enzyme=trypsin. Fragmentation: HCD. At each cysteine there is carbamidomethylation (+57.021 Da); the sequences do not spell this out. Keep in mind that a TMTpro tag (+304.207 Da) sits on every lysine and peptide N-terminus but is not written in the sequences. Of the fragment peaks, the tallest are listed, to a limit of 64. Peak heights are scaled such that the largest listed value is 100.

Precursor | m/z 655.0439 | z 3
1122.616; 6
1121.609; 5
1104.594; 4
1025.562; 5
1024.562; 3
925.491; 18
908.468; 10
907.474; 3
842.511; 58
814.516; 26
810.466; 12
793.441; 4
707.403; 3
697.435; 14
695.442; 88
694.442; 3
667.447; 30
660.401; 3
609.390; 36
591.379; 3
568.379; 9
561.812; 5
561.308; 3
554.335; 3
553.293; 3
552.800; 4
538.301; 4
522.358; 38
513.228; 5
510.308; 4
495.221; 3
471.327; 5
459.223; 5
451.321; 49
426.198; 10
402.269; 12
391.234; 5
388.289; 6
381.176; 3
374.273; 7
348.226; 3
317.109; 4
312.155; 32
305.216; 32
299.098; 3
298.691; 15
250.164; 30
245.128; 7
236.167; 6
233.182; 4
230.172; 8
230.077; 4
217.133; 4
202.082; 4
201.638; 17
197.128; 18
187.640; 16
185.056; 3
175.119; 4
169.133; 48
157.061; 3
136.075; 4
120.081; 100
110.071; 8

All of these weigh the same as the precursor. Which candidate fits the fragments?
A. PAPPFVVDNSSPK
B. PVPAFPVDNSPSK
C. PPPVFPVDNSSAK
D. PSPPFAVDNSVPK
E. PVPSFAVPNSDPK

C, that is, PPPVFPVDNSSAK.

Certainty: firm
Peak identities: F immonium at 120.081; int. PV-28 at 169.133; int. PV at 197.128; int. NS at 202.082; int. FP-28 at 217.133; int. DN at 230.077; int. FP at 245.128; int. DNS-18 at 299.098; tag ion at 305.216; int. PVD at 312.155; int. DNS at 317.109; a1 at 374.273; b1 at 402.269; int. PVDN at 426.198; y1 at 451.321; int. FPVD at 459.223; a2 at 471.327; int. PVDNS at 513.228; y2 at 522.358; int. PPVFP at 538.301; y8-17^2 at 552.800; y8^2 at 561.308; a3 at 568.379; y3-18 at 591.379; y3 at 609.390; a4 at 667.447; b4 at 695.442; y5-17 at 793.441; y5 at 810.466; a5 at 814.516; b5 at 842.511; y6-18 at 907.474; y6-17 at 908.468; y6 at 925.491; y7 at 1024.562; y8-17 at 1104.594; y8 at 1121.609; y8 iso1 at 1122.616